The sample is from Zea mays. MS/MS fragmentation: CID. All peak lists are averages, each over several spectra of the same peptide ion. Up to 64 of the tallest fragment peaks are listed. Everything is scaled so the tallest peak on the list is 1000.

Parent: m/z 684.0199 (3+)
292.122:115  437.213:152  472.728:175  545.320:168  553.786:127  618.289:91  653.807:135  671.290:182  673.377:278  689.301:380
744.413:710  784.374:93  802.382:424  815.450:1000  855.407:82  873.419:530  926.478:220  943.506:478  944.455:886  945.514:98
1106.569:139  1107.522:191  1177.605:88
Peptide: KDAADSTLAAYQAAQDIAVK
Est. probability: 90%
Modified residues: none
Elemental formula: C88H144N24O32
Calculated monoisotopic mass: 2049.0378 Da
Explained intensity: 95%
Bonds covered: 9 of 19
Order not fixed by the main ion series: K1-T7, D16-K20
Annotation:
815.450	y8
944.455	b10
744.413	y7
873.419	b9
943.506	y9
802.382	b8
689.301	b7
673.377	y6
1107.522	b11
671.290	b7-18
472.728	b10^2
545.320	y5
437.213	b9^2
1106.569	y10
653.807	b13^2
553.786	y10^2
292.122	int(YQ)
784.374	b8-18
618.289	b12^2
1177.605	y11
855.407	b9-18